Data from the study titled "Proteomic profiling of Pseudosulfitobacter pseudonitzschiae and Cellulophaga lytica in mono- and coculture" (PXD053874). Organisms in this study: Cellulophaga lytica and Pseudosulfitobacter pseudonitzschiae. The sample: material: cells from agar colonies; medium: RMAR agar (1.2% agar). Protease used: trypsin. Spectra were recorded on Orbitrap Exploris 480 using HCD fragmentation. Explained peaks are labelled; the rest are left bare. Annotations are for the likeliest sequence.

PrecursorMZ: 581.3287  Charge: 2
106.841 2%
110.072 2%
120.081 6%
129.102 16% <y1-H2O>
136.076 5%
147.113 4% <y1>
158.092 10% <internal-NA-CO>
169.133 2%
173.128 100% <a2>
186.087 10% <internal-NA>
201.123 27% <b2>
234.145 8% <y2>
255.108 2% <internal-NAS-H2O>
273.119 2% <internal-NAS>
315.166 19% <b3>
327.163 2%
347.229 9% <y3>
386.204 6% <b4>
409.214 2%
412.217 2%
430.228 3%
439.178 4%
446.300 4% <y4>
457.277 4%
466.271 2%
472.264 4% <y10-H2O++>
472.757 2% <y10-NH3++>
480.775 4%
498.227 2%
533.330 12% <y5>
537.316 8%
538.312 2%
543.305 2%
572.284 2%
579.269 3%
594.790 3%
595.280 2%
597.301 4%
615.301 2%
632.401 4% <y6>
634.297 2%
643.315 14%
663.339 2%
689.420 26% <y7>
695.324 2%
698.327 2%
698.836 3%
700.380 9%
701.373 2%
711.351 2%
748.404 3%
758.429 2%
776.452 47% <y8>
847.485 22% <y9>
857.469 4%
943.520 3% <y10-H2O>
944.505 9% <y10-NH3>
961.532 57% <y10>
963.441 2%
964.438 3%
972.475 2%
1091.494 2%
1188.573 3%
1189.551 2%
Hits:
1. SINASGVSVISK - 99%
Mods: none
Molecular formula: C49H88N14O18
Monoisotopic mass: 1160.6401 Da
Error: +2.4 ppm
Share of listed intensity explained: 75%
Backbone bonds with an ion: 10 of 11
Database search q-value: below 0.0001
Protein: Oxidoreductase domain protein (Celly_3276, F0RF76)
Residues: 178-189
Protein's organism: Cellulophaga lytica
Further peaks fit a co-eluting peptide: SLKQPPEDFYAYRK, 3+, precursor 581.30. Ions: b4 457.28, y4 537.32, y5 700.38, y9 1188.57